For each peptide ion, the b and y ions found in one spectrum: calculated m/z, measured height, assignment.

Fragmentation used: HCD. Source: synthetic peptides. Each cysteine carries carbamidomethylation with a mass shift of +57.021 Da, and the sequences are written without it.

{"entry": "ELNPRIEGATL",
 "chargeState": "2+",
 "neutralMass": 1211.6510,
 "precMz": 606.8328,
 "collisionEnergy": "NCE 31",
 "mz_values": [132.102, 233.150, 243.134, 357.177, 454.230, 610.331, 723.415, 759.436, 852.457, 856.489, 909.479, 970.532, 980.516, 1081.564],
 "intensity_values": [40, 85, 29, 7, 2, 14, 5, 4, 22, 90, 20, 79, 100, 35],
 "annotation": ["y1", "y2", "b2", "b3", "b4", "b5", "b6", "y7", "b7", "y8", "b8", "y9", "b9", "b10"]}

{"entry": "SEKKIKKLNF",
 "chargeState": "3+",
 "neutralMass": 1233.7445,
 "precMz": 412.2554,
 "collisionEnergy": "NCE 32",
 "mz_values": [166.086, 217.082, 280.129, 293.682, 325.205, 345.177, 357.729, 381.747, 393.213, 421.777, 445.795, 473.272, 478.319, 509.842, 521.308, 535.340, 574.364, 586.356, 649.403, 714.451, 762.487, 890.582, 955.630],
 "intensity_values": [100, 39, 12, 4, 3, 4, 4, 4, 3, 11, 12, 17, 53, 59, 20, 43, 17, 17, 28, 4, 20, 16, 3],
 "annotation": ["y1", "b2", "y2", "b5++", "y5++", "b3", "b6++", "y6++", "y3", "b7++", "y7++", "b4", "b8++", "y8++", "y4", "b9++", "y9++", "b5", "y5", "b6", "y6", "y7", "b8"]}

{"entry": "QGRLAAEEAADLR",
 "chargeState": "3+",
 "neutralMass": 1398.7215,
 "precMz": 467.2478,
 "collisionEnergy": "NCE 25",
 "mz_values": [175.119, 237.637, 263.658, 273.156, 288.203, 299.177, 337.677, 363.698, 403.230, 428.220, 463.738, 474.267, 526.310, 545.304, 556.770, 597.347, 674.347, 726.389, 803.389, 855.432, 874.427, 926.469],
 "intensity_values": [10, 7, 4, 10, 100, 6, 2, 25, 44, 42, 12, 78, 15, 95, 2, 30, 62, 41, 14, 23, 5, 4],
 "annotation": ["y1", "y4++", "b5++", "y5++", "y2", "b6++", "y6++", "b7++", "y3", "b8++", "b9++", "y4", "b5", "y5", "b11++", "b6", "y6", "b7", "y7", "b8", "y8", "b9"]}

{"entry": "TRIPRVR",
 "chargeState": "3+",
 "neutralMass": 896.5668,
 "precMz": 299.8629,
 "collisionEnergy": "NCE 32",
 "mz_values": [175.119, 234.650, 258.156, 264.174, 274.187, 312.701, 320.716, 371.240, 468.293, 527.341],
 "intensity_values": [87, 8, 100, 92, 70, 30, 85, 84, 16, 28],
 "annotation": ["y1", "b4++", "b2", "y4++", "y2", "b5++", "y5++", "b3", "b4", "y4"]}

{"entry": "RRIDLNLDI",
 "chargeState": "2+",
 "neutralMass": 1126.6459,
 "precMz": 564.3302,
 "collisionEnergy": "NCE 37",
 "mz_values": [132.102, 247.129, 271.164, 313.210, 327.706, 384.727, 426.294, 441.269, 498.783, 541.320, 654.405, 768.448, 881.532, 996.559],
 "intensity_values": [10, 17, 100, 4, 5, 60, 2, 14, 87, 13, 4, 12, 2, 2],
 "annotation": ["y1", "y2", "b4++", "b2", "b5++", "b6++", "b3", "b7++", "b8++", "b4", "b5", "b6", "b7", "b8"]}

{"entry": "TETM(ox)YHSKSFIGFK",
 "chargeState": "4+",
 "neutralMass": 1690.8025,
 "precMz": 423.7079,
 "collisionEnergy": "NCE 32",
 "mz_values": [147.113, 231.098, 276.166, 294.181, 351.203, 405.217, 454.229, 457.261, 464.287, 487.911, 525.790, 541.235, 607.322, 611.355, 680.840, 698.387, 731.363, 826.482, 913.514],
 "intensity_values": [95, 33, 2, 28, 100, 9, 8, 13, 55, 13, 44, 6, 40, 25, 22, 57, 8, 11, 34],
 "annotation": ["y1", "b2", "y7+++", "y2", "y3", "y10+++", "y11+++", "y8++", "y4", "y12+++", "y9++", "b9++", "y10++", "y5", "y11++", "y6", "y12++", "y7", "y8"]}

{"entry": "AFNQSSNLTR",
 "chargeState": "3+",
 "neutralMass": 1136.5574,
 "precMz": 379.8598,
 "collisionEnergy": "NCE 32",
 "mz_values": [175.119, 219.113, 276.167, 333.156, 389.251, 503.294, 590.326, 677.358],
 "intensity_values": [100, 27, 20, 17, 32, 33, 12, 11],
 "annotation": ["y1", "b2", "y2", "b3", "y3", "y4", "y5", "y6"]}

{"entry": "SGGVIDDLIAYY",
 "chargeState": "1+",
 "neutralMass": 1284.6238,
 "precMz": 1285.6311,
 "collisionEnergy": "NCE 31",
 "mz_values": [145.061, 182.081, 202.082, 301.151, 345.145, 414.235, 416.182, 529.266, 642.350, 644.289, 757.373, 870.457, 941.494, 1104.557],
 "intensity_values": [1, 2, 16, 96, 8, 55, 16, 44, 14, 100, 82, 20, 12, 2],
 "annotation": ["b2", "y1", "b3", "b4", "y2", "b5", "y3", "y4", "y5", "b7", "b8", "b9", "b10", "b11"]}

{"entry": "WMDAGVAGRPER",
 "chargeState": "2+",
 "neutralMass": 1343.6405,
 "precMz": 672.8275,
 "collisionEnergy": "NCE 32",
 "mz_values": [175.119, 318.127, 401.214, 421.236, 433.154, 456.754, 514.268, 557.315, 579.788, 614.337, 660.281, 685.374, 841.464, 912.501, 944.441, 1027.528, 1158.568, 1170.536],
 "intensity_values": [23, 3, 12, 4, 7, 100, 12, 2, 10, 3, 2, 5, 5, 5, 6, 10, 5, 11],
 "annotation": ["y1", "b2", "y3", "y8++", "b3", "y9++", "y10++", "y4", "y11++", "y5", "b6", "y6", "y8", "y9", "b9", "y10", "y11", "b11"]}

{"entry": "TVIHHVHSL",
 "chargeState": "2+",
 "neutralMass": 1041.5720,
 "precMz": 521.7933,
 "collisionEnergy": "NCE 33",
 "mz_values": [110.071, 132.102, 201.123, 219.134, 314.207, 356.193, 365.193, 412.730, 421.735, 451.266, 455.261, 456.246, 471.269, 588.325, 592.320, 687.394, 729.379, 824.453, 842.463],
 "intensity_values": [67, 8, 91, 34, 6, 100, 47, 38, 51, 22, 19, 15, 10, 29, 59, 39, 62, 21, 45],
 "annotation": ["Imm-H", "y1", "b2", "y2", "b3", "y3", "y6++", "b7++", "y7++", "b4", "y4", "b8++", "y8++", "b5", "y5", "b6", "y6", "b7", "y7"]}

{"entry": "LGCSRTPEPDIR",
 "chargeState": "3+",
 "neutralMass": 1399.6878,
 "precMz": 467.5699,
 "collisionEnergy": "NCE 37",
 "mz_values": [171.113, 175.119, 250.645, 288.203, 403.230, 500.283, 535.783, 574.277, 615.798, 644.309, 675.324, 726.378, 827.426],
 "intensity_values": [4, 14, 2, 100, 2, 11, 2, 1, 4, 16, 1, 6, 2],
 "annotation": ["b2", "y1", "y4++", "y2", "y3", "y4", "y9++", "b5", "y10++", "y11++", "b6", "y6", "y7"]}

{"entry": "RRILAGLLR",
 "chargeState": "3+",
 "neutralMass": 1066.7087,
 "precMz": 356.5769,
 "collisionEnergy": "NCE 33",
 "mz_values": [157.108, 175.119, 201.147, 213.650, 270.192, 288.203, 305.711, 313.210, 334.222, 390.764, 401.287, 447.306, 456.311, 458.309, 529.346, 642.430, 667.436, 755.514, 780.520],
 "intensity_values": [24, 77, 3, 6, 6, 59, 5, 5, 39, 59, 16, 11, 22, 100, 88, 18, 10, 12, 8],
 "annotation": ["b2++", "y1", "y3++", "b3++", "b4++", "y2", "b5++", "b2", "b6++", "b7++", "y3", "b8++", "y8++", "y4", "y5", "y6", "b6", "y7", "b7"]}

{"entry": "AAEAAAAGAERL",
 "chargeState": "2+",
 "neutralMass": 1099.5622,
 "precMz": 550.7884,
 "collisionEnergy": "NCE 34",
 "mz_values": [143.081, 272.124, 288.203, 308.674, 343.161, 414.198, 417.246, 485.235, 488.283, 545.304, 556.273, 616.341, 687.378, 758.416, 829.453, 958.495, 1029.532],
 "intensity_values": [59, 68, 9, 2, 35, 25, 6, 15, 10, 83, 5, 87, 100, 79, 50, 15, 1],
 "annotation": ["b2", "b3", "y2", "y6++", "b4", "b5", "y3", "b6", "y4", "y5", "b7", "y6", "y7", "y8", "y9", "y10", "y11"]}

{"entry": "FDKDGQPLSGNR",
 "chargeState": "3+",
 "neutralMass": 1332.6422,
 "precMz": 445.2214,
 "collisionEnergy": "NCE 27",
 "mz_values": [175.119, 217.111, 263.103, 322.180, 346.183, 391.198, 394.682, 433.215, 506.225, 536.281, 546.299, 563.246, 580.273, 593.794, 643.352, 691.305],
 "intensity_values": [3, 2, 4, 34, 10, 1, 9, 100, 3, 4, 20, 2, 5, 4, 31, 30],
 "annotation": ["y1", "y4++", "b2", "y6++", "y3", "b3", "b7++", "y4", "b4", "y10++", "y5", "b5", "b11++", "y11++", "y6", "b6"]}